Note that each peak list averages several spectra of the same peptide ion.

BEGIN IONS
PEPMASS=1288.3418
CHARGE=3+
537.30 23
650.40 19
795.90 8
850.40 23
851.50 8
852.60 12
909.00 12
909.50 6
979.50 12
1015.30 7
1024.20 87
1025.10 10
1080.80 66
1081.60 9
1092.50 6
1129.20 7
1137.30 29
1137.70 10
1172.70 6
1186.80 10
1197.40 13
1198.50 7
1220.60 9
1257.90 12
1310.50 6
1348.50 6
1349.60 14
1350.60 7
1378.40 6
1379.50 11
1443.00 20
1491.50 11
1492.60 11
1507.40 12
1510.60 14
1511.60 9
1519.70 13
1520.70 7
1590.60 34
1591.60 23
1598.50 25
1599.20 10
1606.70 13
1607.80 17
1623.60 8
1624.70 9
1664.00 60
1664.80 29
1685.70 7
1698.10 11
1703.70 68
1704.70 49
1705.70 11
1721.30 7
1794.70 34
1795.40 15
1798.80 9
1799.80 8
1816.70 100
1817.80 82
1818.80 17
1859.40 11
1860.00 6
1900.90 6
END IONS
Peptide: ILELPFASGTMSMLVLLPDEVSGLEQLESIINFEK
ID confidence: 0.99
Modifications: none; Formula: C175H284N38O55S2; Source protein: Ovalbumin (SERPINB14, P01012); Species: Gallus gallus
Peak assignments:
y4: 537.30
y5: 650.40
b15²⁺: 795.90
y7: 850.40
y7 13C: 851.50
b16²⁺: 852.60
b17²⁺: 909.00
y8: 979.50
y18²⁺: 1024.20
y19²⁺: 1080.80
y9: 1092.50
b21²⁺: 1129.20
y20²⁺: 1137.30
b22²⁺: 1172.70
y21²⁺: 1186.80
y10: 1220.60
b24²⁺: 1257.90
y11: 1349.60
b13: 1378.40
b27²⁺: 1443.00
b14: 1491.50
b14 13C: 1492.60
b28²⁺: 1507.40
y13: 1519.70
y13 13C: 1520.70
b15: 1590.60
b15 13C: 1591.60
b30-H2O²⁺: 1598.50
y14: 1606.70
b30²⁺: 1607.80
b31²⁺: 1664.00
b16-H2O: 1685.70
y31²⁺: 1698.10
b16: 1703.70
b16 13C: 1704.70
b32²⁺: 1721.30
b33²⁺: 1794.70
b17-H2O: 1798.80
b17-H2O 13C: 1799.80
b17 or y16-H2O: 1816.70
b34²⁺: 1859.40

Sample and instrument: The biological source of the sample is Gallus gallus. Fragmented by CID. Fragments were measured at unit resolution, so match them within 0.5 m/z.